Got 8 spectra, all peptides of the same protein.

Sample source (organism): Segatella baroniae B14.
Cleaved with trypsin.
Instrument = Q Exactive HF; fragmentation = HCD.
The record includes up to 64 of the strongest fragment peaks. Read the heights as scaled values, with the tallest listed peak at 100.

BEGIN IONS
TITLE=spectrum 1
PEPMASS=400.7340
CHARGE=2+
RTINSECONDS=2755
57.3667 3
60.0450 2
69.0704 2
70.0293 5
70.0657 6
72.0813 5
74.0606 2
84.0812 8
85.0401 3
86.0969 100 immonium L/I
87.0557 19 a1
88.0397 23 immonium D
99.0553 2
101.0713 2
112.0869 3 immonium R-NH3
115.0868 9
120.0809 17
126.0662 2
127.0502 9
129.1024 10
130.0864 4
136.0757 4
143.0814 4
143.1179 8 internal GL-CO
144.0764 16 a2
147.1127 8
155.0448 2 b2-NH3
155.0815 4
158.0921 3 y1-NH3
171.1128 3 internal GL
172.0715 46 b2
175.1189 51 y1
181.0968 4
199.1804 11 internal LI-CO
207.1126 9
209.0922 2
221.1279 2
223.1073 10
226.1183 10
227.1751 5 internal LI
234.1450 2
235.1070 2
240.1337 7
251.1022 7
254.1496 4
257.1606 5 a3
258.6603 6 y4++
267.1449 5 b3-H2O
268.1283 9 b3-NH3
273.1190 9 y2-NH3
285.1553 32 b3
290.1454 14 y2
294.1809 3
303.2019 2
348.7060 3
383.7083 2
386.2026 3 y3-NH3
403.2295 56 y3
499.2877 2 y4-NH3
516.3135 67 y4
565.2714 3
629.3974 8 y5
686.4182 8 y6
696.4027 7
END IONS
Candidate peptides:
* NGLIIDR, confident

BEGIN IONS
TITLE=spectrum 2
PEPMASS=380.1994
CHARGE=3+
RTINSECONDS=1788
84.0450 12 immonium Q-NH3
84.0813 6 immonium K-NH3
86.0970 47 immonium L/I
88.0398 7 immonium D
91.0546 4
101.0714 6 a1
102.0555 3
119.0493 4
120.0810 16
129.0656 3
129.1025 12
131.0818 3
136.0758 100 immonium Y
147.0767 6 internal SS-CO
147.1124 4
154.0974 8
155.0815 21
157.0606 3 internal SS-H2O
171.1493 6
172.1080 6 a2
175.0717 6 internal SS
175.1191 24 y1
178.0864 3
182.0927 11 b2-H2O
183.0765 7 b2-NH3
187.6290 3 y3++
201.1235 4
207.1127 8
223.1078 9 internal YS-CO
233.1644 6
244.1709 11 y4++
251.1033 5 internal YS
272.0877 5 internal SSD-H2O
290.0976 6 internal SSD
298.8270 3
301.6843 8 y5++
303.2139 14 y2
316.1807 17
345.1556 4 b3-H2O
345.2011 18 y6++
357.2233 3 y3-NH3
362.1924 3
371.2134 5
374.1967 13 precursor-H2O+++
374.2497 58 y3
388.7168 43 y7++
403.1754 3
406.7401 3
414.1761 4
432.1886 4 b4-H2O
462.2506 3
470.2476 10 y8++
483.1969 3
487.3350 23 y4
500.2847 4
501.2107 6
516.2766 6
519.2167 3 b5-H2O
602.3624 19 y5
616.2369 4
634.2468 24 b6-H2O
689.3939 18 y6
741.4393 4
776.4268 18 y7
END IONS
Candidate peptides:
* QAYSSDIAKR, confident

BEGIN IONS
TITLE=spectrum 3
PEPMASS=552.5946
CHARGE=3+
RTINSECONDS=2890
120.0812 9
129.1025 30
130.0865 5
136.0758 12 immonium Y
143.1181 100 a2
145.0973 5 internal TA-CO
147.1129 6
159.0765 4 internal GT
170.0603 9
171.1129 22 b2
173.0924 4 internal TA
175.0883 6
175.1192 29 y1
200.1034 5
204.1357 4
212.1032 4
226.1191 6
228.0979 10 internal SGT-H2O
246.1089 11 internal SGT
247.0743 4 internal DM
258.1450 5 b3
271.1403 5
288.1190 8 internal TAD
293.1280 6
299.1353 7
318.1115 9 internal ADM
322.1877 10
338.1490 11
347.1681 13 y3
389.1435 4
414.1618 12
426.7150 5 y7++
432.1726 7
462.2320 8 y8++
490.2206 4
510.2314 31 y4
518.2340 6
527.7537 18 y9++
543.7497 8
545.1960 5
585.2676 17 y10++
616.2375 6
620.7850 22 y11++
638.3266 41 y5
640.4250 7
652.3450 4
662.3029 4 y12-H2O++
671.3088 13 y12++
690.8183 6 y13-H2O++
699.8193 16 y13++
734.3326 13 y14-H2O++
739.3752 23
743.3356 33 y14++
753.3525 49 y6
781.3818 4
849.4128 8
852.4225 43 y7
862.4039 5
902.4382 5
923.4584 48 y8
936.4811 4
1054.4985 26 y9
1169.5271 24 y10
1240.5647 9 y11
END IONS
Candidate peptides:
* GLSGTADMAVDKYGDR, confident

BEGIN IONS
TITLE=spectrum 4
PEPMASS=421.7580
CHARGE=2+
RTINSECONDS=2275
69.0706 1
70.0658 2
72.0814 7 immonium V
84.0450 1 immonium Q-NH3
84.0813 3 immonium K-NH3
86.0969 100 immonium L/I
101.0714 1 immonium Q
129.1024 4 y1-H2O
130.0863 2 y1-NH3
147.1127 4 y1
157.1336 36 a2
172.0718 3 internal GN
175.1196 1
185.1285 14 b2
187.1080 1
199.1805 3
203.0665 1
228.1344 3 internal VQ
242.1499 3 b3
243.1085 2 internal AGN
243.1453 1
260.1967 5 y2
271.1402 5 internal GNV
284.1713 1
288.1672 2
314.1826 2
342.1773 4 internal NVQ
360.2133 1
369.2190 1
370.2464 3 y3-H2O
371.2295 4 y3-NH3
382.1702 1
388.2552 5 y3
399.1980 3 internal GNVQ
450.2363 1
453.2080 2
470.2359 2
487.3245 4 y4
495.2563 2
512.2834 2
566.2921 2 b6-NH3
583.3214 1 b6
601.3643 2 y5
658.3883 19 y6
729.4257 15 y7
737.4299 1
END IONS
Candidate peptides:
* LAGNVQLK, confident

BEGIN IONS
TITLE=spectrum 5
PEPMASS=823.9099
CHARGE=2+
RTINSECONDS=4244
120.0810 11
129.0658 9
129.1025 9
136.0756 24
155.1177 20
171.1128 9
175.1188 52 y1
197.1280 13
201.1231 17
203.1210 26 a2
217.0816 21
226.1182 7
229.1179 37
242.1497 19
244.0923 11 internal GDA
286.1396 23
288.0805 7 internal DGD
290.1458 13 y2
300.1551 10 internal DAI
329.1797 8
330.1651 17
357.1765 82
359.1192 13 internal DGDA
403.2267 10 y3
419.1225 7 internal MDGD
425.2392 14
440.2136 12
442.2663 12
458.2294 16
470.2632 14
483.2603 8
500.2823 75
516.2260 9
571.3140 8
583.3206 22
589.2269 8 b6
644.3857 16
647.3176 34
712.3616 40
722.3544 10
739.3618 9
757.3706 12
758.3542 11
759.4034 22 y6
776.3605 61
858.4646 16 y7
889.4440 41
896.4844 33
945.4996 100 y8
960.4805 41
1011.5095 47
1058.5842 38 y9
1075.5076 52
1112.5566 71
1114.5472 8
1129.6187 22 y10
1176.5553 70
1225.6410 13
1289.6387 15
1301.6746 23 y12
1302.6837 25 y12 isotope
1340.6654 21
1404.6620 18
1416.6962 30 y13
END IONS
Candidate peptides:
* VMDGDAISVDQILDR, probable
Likely co-fragmented peptide: GAIDLTDAIEM(ox)PLDR, 2+, precursor 823.41. Ions: 129.07 b2, 242.15 b3, 357.18 b4, 470.26 b5, 500.28 y4, 647.32 y5, 757.37 b8, 776.36 y6, 889.44 y7, 960.48 y8, 1075.51 y9, 1176.56 y10, 1289.64 y11, 1404.66 y12

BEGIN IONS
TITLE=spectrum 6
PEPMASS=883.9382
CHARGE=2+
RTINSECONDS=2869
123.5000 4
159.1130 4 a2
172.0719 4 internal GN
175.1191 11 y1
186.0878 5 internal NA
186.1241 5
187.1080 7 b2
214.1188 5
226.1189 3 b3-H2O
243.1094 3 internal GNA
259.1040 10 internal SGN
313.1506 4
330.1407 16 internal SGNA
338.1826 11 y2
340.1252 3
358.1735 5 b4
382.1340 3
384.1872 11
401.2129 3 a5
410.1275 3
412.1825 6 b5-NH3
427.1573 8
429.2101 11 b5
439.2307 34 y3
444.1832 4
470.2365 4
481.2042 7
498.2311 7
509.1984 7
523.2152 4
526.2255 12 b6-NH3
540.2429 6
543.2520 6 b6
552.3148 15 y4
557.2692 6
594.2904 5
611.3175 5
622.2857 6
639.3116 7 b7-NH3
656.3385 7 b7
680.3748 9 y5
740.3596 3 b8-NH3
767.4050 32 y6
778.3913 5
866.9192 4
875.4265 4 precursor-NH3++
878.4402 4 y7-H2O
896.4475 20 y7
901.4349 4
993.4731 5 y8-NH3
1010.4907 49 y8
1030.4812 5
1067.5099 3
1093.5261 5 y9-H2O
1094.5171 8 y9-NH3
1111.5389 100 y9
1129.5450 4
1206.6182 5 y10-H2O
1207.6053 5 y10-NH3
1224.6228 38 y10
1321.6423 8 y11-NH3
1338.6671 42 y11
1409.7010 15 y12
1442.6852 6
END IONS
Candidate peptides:
* VSGNANLTNESQITYR, confident

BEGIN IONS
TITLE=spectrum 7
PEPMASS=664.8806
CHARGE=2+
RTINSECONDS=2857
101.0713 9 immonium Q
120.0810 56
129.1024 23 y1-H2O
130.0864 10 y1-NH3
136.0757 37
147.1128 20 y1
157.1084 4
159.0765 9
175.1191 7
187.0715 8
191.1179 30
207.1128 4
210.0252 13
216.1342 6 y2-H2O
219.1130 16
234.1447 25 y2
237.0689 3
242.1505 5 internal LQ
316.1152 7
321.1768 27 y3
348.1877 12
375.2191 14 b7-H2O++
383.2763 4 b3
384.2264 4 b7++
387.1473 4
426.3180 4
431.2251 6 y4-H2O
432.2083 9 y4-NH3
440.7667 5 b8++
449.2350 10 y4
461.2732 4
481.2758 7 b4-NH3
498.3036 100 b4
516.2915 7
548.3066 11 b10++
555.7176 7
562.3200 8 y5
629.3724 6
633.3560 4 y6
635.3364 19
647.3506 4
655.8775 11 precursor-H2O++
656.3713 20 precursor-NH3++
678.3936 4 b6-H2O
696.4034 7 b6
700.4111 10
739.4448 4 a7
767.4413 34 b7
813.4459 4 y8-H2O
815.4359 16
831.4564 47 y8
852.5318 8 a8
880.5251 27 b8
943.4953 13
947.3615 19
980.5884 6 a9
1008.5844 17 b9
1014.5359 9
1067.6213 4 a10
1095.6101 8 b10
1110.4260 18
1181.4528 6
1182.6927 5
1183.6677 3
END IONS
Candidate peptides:
* RILDPTALQSSK, confident

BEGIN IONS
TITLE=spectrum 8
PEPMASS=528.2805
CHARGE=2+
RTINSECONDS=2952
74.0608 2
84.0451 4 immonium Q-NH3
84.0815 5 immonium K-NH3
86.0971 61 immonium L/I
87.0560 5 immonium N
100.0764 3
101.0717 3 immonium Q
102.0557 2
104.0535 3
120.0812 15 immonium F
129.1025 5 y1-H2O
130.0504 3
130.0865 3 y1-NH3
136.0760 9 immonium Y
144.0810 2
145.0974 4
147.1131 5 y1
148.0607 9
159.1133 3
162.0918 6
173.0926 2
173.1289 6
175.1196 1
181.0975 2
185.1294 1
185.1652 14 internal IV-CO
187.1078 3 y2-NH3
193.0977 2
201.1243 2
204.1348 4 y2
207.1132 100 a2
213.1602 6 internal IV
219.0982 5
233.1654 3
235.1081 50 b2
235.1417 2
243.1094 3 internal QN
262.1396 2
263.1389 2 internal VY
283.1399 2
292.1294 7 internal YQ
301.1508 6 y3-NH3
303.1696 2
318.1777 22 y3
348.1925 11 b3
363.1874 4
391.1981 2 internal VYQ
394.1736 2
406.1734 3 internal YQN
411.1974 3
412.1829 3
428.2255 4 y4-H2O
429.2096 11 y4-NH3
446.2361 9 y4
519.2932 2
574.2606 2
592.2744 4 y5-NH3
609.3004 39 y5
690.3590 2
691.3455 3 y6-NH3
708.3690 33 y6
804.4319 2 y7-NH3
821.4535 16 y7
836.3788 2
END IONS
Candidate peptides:
* SFIVYQNGK, confident

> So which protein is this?
Putative polysaccharide biosynthesis protein (PBR_2418, D8DUL9).

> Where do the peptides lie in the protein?
QAYSSDIAKR (63-72), GLSGTADMAVDKYGDR (73-88), VSGNANLTNESQITYR (106-121), LAGNVQLK (309-316), VMDGDAISVDQILDR (394-408), RILDPTALQSSK (548-559), NGLIIDR (571-577), SFIVYQNGK (760-768).

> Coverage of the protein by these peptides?
Covered residues: 93/817 (11%).